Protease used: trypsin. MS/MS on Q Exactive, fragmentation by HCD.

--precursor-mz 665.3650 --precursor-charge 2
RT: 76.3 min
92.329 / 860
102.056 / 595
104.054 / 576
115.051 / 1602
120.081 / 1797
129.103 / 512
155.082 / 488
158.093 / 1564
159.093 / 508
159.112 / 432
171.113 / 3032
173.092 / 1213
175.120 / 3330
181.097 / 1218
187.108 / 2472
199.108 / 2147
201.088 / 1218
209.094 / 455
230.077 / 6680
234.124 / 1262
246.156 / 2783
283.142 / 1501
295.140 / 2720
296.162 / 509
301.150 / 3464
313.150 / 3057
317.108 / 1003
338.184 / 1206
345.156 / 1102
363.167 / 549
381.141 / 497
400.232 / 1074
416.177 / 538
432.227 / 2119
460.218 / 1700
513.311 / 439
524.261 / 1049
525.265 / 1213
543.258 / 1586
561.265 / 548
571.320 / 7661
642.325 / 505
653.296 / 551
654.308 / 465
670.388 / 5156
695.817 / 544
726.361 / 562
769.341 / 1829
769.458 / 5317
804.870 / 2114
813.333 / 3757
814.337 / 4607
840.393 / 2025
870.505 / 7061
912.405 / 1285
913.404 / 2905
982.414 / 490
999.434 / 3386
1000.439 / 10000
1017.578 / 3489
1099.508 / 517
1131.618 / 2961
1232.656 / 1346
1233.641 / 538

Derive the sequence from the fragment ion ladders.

The precursor's neutral mass is 1328.715 Da, given m/z 665.3650 and charge 2+.

Stepping through the y ions from the C-terminus, beginning from water plus a proton (19.018):
y1 175.120: +156.102 = R
y2 246.156: +71.036 = A
y(n) 571.320: +325.164 = an unresolved gap
y(n) 670.388: +99.068 = V
y(n) 769.458: +99.070 = V
y(n) 870.505: +101.047 = T
y(n) 1017.578: +147.073 = F
y(n) 1131.618: +114.040 = N
y(n) 1232.656: +101.038 = T
From the last y ion to the whole peptide (MH+): 97.07 = P

The b ladder begins at 1.007 (a proton) and is read from the N-terminus:
b2 199.108: +198.101 = a gap that fits P + T (order open)
b3 313.150: +114.042 = N
b4 460.218: +147.068 = F
b5 561.265: +101.047 = T

So far the sequence reads PTNFTVV(325.164 Da)AR, with masses in place of the unread parts.

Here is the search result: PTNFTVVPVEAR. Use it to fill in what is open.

325.164: PVE, 325.164 by calculation
Calculated mass 1328.709 Da; observed 1328.715 Da.

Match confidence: confident
Explained peaks:
175.120,y1
246.156,y2
571.320,y5
670.388,y6
769.458,y7
870.505,y8
1017.578,y9
1131.618,y10
1232.656,y11
199.108,b2
313.150,b3
460.218,b4
561.265,b5
158.093,y1-NH3
181.097,b2-H2O
295.140,b3-H2O
543.258,b5-H2O
642.325,b6-H2O
171.113,a2
432.227,a4
173.092,EA-CO internal
201.088,EA internal
345.156,TNF-H2O internal
363.167,TNF internal
102.056,imm E
120.081,imm F
Another precursor seems to contribute: GGDVSVC(+57.02)EWYR, 2+, precursor 664.29. Ions: b2 115.051, b3 230.077, y2 338.184, b5 416.177, y3 524.261, y5 813.333, y6 912.405, y7 999.434